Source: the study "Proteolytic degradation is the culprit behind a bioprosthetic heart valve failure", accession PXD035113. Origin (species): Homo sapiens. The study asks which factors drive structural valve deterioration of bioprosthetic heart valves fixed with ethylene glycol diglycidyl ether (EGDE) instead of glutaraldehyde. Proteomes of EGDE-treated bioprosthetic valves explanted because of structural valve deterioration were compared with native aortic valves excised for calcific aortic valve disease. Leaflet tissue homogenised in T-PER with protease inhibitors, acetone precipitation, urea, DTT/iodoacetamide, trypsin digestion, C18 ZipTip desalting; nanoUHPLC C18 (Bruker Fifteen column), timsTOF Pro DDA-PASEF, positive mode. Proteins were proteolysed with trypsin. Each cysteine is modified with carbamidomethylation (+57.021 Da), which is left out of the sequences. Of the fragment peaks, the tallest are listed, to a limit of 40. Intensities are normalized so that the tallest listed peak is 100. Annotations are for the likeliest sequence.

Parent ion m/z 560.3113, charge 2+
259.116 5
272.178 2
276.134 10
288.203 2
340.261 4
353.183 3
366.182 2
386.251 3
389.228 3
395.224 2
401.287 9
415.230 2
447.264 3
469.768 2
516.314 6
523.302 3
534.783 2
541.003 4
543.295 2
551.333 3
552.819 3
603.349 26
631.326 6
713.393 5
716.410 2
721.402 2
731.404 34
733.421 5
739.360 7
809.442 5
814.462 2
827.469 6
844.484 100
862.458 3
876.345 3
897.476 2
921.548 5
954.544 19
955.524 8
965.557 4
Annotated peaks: 288.20 (y2), 401.29 (y3), 516.31 (y4), 603.35 (y5), 731.40 (y6), 844.48 (y7), 276.13 (b2), 713.39 (y6-H2O), 827.47 (y7-NH3), 954.54 (y8-H2O), 955.52 (y8-NH3)
Leading candidate: FQLQSDLLR [firm]
Elemental formula: C50H82N14O15
Calculated mass: 1118.6084 Da
Bonds covered: 6 of 8
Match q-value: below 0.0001
Protein match: Galactose mutarotase (GALM, Q96C23)
Organism: Homo sapiens
Residues the ladder does not order: F1-Q2, L8-R9